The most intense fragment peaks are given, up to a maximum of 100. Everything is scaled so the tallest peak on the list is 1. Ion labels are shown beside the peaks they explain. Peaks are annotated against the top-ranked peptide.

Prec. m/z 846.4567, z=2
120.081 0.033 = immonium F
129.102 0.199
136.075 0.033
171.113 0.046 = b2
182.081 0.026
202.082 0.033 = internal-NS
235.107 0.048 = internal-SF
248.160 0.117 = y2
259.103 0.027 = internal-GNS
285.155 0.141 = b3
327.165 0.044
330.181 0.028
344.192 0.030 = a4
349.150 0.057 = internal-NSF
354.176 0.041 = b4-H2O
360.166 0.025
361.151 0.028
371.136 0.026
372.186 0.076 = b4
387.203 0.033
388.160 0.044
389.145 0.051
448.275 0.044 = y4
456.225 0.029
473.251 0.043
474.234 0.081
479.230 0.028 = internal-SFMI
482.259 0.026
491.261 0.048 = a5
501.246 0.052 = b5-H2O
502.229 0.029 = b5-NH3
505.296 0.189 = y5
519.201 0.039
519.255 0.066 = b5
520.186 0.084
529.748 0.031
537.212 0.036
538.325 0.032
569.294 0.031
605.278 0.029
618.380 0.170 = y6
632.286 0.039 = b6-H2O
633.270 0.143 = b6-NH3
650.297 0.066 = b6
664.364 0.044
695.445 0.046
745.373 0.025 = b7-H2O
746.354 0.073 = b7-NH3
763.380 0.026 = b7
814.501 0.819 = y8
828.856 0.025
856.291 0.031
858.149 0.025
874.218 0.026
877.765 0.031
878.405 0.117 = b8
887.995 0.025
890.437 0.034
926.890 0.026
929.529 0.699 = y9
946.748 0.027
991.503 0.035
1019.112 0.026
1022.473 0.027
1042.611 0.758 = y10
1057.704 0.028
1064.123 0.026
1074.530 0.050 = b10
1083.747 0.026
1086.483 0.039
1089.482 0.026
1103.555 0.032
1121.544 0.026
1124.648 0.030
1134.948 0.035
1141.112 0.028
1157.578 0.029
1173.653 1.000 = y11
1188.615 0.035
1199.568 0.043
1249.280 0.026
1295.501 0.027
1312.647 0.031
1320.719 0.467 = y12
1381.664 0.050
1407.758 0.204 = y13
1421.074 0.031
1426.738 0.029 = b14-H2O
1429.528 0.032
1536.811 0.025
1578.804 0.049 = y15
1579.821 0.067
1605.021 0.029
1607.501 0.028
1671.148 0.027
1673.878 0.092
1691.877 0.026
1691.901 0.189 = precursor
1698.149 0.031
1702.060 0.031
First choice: IGNSFMIDPVLGSIKT
ID confidence: 99%
Modifications: none
Chemical formula: C76H126N18O23S
Precursor mass error: +1.4 ppm
Backbone bonds with an ion: 12 of 15
Observed mass: 1690.899 Da
Order not shown by the fragments: P9-V10, S13-I14, K15-T16

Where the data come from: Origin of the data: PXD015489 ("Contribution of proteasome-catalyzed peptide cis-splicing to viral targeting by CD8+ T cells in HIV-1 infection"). Source organism: Homo sapiens. Cells lysed, HLA-I complexes immunoprecipitated with W6/32, peptides acid-eluted, RP-HPLC fractionated (odd/even pools without beta2-microglobulin), label-free LC-MS/MS on Orbitrap Fusion Lumos with de novo sequencing. Conditions of this sample: strain: C8166; material: T cell line cells; treatment: uninfected; extract: HLA class I-bound peptides (W6/32 immunoprecipitation). These peptides were analyzed without prior protease digestion. Mass spectrometer used: Orbitrap Fusion Lumos.